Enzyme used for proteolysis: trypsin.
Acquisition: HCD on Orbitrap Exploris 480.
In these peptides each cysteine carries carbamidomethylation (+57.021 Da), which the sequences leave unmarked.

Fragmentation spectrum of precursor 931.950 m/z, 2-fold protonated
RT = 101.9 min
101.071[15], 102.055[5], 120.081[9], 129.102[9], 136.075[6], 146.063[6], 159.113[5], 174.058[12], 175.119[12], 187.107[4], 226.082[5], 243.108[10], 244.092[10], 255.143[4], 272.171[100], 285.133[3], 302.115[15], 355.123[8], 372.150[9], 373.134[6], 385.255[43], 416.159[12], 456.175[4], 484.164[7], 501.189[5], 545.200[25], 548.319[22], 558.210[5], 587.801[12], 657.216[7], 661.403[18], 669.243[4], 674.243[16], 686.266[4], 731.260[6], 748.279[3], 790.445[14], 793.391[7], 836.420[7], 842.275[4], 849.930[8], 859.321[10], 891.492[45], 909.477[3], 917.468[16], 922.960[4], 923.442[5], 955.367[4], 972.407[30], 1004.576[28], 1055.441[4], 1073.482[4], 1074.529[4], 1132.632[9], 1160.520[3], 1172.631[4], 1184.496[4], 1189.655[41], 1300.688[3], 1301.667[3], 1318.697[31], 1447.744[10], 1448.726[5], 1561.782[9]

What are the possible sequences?
[Acetyl]-MQNEEGQITELYIPR 0.99

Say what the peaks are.
175.12: y1, 272.17: y2, 385.26: y3, 548.32: y4, 661.40: y5, 790.45: y6, 891.49: y7, 1004.58: y8, 1132.63: y9, 1189.66: y10, 1318.70: y11, 1447.74: y12, 1561.78: y13, 174.06: b1, 302.12: b2, 416.16: b3, 545.20: b4, 674.24: b5, 731.26: b6, 859.32: b7, 972.41: b8, 255.14: y2-NH3, 1172.63: y10-NH3, 1300.69: y11-H2O, 1301.67: y11-NH3, 836.42: y14-H2O^2, 657.22: b5-NH3, 1055.44: b9-H2O, 1184.50: b10-H2O, 146.06: a1, 923.44: parent-NH3^2, 226.08: internal-NE-H2O, 243.11: internal-QN, 244.09: internal-NE, 355.12: internal-NEE-H2O, 372.15: internal-QNE, 373.13: internal-NEE, 501.19: internal-QNEE, 101.07: Q immonium, 102.06: E immonium, 136.08: Y immonium